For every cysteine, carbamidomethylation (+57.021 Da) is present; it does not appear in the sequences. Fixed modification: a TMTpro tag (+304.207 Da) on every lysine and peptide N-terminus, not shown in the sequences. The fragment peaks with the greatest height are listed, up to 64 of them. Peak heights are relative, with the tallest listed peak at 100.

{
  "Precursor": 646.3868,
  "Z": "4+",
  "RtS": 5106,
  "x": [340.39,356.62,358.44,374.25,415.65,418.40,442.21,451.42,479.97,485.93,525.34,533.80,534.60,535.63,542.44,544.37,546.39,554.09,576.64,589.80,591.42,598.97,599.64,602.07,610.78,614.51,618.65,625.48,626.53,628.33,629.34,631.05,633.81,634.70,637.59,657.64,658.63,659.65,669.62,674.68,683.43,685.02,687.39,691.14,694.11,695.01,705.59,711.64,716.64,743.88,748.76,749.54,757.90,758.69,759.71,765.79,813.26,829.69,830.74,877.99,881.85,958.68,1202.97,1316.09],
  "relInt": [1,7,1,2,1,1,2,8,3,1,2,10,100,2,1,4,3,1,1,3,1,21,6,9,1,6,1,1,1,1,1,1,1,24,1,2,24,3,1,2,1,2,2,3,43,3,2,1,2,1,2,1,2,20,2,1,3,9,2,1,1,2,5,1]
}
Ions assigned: 451.42 is y1 +K, 598.97 is y5++, 694.11 is b11++, 758.69 is b12++ +E, 958.68 is y12-H2O++, 534.60 is y4++ or a3
Suggested sequence: GLSSVPEIAEVEPSKK
Probability correct: 90%
Explained intensity: 51%
Backbone bonds with an ion: 3 of 15
From protein: Microtubule-associated protein 2 (MAP2, P11137)
Position in protein: 1018-1033
Organism: Homo sapiens
Order taken from the database: G1-V11, P13-K15

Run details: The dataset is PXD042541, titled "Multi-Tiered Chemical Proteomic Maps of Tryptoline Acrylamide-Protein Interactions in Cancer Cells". Sample origin: Homo sapiens. The proteins had been digested by trypsin. The technique used to fragment the peptides was CID. Fragment masses are of low resolution, good to about 0.5 m/z.